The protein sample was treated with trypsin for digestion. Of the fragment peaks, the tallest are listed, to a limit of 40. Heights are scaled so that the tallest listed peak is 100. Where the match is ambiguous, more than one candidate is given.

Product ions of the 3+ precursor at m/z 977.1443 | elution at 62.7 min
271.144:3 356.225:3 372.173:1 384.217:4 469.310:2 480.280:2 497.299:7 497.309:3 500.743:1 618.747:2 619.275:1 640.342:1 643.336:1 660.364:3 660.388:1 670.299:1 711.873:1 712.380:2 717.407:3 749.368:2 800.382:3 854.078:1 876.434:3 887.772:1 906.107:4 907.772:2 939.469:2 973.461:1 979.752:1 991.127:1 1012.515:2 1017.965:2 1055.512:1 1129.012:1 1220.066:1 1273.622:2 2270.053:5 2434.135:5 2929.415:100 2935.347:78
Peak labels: 271.144 b3; 356.225 a4; 384.217 b4; 469.310 a5; 480.280 b5-NH3; 497.309 b5; 643.336 b6-NH3; 660.364 b6; 711.873 y12++; 712.380 y12++ isotope; 717.407 y6; 876.434 y15++; 906.107 y24+++; 1055.512 y19++; 1273.622 y22++; 2270.053 y20; 2929.415 parent
Peptide: NVGLLYC[+57.0215]SAEANSQYQVDTVKAELEK [fairly confident]
Formula: C126H201N33O45S
Backbone bonds with an ion: 9 of 25